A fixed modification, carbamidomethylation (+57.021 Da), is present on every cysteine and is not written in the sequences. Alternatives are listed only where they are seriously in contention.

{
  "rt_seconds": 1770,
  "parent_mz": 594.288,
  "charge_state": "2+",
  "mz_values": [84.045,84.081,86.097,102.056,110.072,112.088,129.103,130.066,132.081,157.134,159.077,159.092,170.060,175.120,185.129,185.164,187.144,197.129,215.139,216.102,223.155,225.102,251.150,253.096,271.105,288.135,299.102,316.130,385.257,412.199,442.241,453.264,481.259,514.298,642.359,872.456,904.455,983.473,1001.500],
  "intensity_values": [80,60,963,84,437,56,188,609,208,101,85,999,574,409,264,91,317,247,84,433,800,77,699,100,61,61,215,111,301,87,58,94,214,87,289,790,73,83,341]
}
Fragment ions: y1 +R (175.12) | y3 +PI (385.26) | y4 +E (514.30) | y5 +Q (642.36) | y7 +TE (872.46) | y8 +E (1001.50) | b2 +WE (316.13) | y8-H2O (983.47) | a2 (288.14) | imm. E-H2O (84.05) | imm. L/I (86.10) | imm. E (102.06) | imm. R-NH3 (112.09) | imm. W (159.09)
Candidates, best first:
#1 WETEQEPIR (confidence 0.99)
Modified residues: none | Chemical formula: C52H78N14O18 | Matched intensity: 43% | Bonds covered: 6 of 8

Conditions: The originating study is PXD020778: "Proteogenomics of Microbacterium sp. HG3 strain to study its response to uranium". Sample species: Microbacterium sp. Proteins were separated by SDS-PAGE, gel bands were excised and digested with trypsin, and peptides were analysed by nanoLC-MS/MS with a 180-min gradient on a Q Exactive HF. Experimental condition: strain: HG3. The protease used was trypsin. The mass spectrometer used for acquisition was Q Exactive HF.